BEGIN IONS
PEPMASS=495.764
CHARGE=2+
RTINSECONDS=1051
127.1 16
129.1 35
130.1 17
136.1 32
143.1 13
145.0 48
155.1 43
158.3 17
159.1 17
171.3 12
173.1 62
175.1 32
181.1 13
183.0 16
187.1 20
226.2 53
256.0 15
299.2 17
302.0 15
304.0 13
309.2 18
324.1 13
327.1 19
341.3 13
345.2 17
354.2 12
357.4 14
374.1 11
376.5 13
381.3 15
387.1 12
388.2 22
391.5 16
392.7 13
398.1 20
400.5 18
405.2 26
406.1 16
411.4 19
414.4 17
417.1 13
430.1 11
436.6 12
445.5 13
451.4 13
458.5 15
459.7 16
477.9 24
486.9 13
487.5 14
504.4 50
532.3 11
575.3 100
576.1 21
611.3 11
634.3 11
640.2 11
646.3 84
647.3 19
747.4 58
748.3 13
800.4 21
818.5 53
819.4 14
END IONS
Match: ATATAAVTER (confident)
Modifications: none | Theoretical neutral mass: 989.5142 Da | Source protein: Thymidylate kinase (tmk, A0A7Y7UR75) | Position in protein: 16-25 | Observed mass: 989.513 Da
Explained peaks:
a2 145.0
b2-H2O 155.1
b2 173.1
y1 175.1
b3-H2O 226.2
b4-H2O 327.1
b4 345.2
y3-NH3 or a5 388.2
y3 405.2
p-H2O^2+ 486.9
y4 504.4
y5 575.3
y5 iso1 576.1
y6 646.3
y6 iso1 647.3
y7 747.4
y7 iso1 748.3
y8-H2O 800.4
y8 818.5
y8 iso1 819.4

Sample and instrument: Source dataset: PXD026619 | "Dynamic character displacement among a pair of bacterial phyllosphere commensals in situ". Species listed for the study: Rhizobium sp. Leaf68 and Sphingomonas sp. Leaf257. Proteins were digested with trypsin. The instrument in this experiment was Orbitrap Fusion; ions were fragmented by HCD. Fragment masses are of low resolution, good to about 0.5 m/z.